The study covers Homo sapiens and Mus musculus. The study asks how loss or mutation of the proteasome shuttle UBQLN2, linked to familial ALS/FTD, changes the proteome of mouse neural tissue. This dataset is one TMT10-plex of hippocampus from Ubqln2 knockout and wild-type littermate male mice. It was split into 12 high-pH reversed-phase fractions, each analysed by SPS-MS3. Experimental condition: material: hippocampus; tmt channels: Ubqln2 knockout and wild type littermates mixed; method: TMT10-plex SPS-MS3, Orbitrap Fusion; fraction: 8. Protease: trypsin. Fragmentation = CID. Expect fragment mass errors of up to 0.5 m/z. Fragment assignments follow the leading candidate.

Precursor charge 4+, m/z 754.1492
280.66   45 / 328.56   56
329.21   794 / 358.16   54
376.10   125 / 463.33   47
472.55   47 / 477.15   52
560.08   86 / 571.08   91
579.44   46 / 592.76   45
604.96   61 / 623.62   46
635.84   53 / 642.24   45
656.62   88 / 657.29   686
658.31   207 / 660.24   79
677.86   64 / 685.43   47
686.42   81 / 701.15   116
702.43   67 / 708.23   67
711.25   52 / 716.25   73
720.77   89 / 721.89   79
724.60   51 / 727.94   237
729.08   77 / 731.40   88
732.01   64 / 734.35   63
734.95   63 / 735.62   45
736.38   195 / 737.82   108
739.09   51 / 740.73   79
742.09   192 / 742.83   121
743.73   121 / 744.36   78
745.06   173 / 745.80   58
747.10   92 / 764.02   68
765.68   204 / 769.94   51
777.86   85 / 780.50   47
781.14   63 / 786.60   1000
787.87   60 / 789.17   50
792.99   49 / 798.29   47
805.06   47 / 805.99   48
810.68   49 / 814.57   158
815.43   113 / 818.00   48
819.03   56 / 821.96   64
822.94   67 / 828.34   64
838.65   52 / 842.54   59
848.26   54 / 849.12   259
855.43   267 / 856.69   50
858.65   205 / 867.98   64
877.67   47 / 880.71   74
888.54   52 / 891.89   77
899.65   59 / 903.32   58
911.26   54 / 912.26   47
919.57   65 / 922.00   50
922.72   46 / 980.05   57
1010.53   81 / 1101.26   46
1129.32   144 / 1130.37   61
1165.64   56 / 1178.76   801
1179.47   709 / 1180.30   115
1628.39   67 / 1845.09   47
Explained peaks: 376.10 is y1 | 463.33 is y2 | 560.08 is y3 | 657.29 is y4 | 329.21 is y4^2 | 742.83 is y12^2 | 821.96 is y14^2 | 742.09 is b5 | 686.42 is b12^2 | 765.68 is b14^2 | 814.57 is b15^2 | 858.65 is b16^2 | 980.05 is b18^2 | 1129.32 is b21^2 | 1178.76 is b22^2 | 720.77 is b13-H2O^2 | 658.31 is y4 isotope
Proposed peptide: [+229.1629]-QPSAESGLAAETSAVSQDLEGVPPSK[+229.1629]
Confidence: high
Molecular formula: C123[13C]8H215N31[15N]2O47
Explained intensity: 35%
Protein match: B-cell CLL/lymphoma 7 protein family member A (Bcl7a, Q9CXE2)
Protein positions: 171-196
Precursor neutral mass: 3012.568 Da
Order not fixed by the main ion series: Q1-E5, S6-T12, S13-A14, Q17-D18, L19-G21